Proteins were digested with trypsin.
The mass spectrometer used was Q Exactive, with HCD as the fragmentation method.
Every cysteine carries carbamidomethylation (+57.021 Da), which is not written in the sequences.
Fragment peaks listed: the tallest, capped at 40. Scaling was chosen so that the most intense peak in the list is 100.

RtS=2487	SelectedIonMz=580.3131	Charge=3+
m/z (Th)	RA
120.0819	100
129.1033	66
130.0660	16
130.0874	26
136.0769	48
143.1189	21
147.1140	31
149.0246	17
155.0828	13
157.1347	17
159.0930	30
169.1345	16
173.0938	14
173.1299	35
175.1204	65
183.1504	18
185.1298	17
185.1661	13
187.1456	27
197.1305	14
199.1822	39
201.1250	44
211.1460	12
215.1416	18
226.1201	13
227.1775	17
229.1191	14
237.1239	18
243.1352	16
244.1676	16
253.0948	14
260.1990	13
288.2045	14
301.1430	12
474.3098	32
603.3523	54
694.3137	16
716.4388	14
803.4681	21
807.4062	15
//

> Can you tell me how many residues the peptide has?
A total of 16 residues.

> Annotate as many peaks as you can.
a2 173.0938
y1 175.1204
y2 288.2045
y4 474.3098
y5 603.3523
b7 694.3137
y6 716.4388
y7 803.4681
b8 807.4062

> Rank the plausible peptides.
AEAVHDALESLESVLR - 0.99

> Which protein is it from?
Utrophin (Utrn, G3V7L1, Rattus norvegicus), residues 1266 to 1281.